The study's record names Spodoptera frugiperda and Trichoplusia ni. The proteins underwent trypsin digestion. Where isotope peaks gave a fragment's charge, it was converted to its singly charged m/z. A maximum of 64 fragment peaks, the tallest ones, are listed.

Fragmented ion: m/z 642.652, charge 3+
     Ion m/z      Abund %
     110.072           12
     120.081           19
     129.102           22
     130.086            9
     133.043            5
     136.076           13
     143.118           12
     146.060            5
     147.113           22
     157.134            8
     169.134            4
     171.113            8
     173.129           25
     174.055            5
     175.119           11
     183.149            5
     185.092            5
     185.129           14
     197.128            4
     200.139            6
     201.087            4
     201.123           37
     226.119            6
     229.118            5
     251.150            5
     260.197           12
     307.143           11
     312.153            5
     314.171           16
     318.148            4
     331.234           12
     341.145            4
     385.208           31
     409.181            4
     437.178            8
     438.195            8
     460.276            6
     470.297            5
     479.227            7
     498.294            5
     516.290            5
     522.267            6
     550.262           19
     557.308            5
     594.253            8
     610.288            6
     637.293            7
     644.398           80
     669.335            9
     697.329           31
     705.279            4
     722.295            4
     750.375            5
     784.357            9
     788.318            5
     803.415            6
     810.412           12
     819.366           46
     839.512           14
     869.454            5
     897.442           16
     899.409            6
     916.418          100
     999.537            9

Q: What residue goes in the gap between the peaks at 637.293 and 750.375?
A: With a residue mass of 113.084, leucine or isoleucine (L/I) matches the gap of 113.082.

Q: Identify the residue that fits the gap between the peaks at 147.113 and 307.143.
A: A residue mass of 160.031, that of cysteine (C) with carbamidomethylation, matches the observed gap of 160.030.

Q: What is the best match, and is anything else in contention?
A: ISPSDHLFIPPQDTAC[Carbamidomethyl]K - almost certain

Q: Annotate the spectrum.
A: 110.072 -> imm. H, 120.081 -> imm. F, 129.102 -> y1-H2O, 130.086 -> y1-NH3, 133.043 -> imm. C(cam), 147.113 -> y1, 173.129 -> a2, 185.092 -> int(SP), 201.123 -> b2, 226.119 -> int(PQ), 251.150 -> int(HL), 307.143 -> y2, 341.145 -> int(PQD), 385.208 -> b4, 437.178 -> int(PSDH), 438.195 -> int(PPQD), 479.227 -> y4, 550.262 -> int(PSDHL), 594.253 -> y5, 637.293 -> b6, 697.329 -> int(PSDHLF), 750.375 -> b7, 810.412 -> b15++, 819.366 -> y7, 869.454 -> a8, 897.442 -> b8, 916.418 -> y8

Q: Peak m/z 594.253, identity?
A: m/z 594.253 is identified as y5, representing the last 5 residues (DTACK), charge 1+.